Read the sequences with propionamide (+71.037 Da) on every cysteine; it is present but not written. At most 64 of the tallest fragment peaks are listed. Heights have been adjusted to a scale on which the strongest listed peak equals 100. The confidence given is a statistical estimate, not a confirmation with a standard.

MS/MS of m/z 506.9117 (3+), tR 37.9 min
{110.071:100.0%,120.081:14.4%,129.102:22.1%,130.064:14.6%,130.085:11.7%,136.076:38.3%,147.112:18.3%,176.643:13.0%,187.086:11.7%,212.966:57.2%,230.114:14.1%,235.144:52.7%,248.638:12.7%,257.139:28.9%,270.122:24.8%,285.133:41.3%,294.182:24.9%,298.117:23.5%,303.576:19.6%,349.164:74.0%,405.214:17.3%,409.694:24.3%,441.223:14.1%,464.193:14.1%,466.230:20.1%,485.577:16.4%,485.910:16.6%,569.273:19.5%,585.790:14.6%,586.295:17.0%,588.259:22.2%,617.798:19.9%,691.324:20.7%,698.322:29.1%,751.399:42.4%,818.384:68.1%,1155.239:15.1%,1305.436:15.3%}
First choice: HFVGM[+15.9949]LPEKDCR
Reliability: almost certain, 99%
Modifications: oxidation on M5
Intensity explained: 46%
Protein's organism: Bos taurus
Observed mass: 1517.713 Da
Order not fixed by the main ion series: H1-F2, V3-G4, P7-K9, C11-R12
Assigned peaks: 349.164 (y2 +CR); 464.193 (y3 +D); 818.384 (y6 +PEK); 409.694 (y6²⁺); 466.230 (y7²⁺ +L); 617.798 (y10²⁺ +VGM[+15.9949]); 285.133 (b2 +HF); 441.223 (b4 +VG); 588.259 (b5 +M[+15.9949]); 257.139 (a2); 485.577 (precursor-CH4SO³⁺); 110.071 (immonium H); 120.081 (immonium F); 485.910 (precursor-CH4SO³⁺ isotope)

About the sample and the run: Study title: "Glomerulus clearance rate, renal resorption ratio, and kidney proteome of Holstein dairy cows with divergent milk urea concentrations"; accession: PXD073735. Sampled organism(s): Bos taurus. The digesting enzyme was trypsin. Source instrument: Q Exactive HF.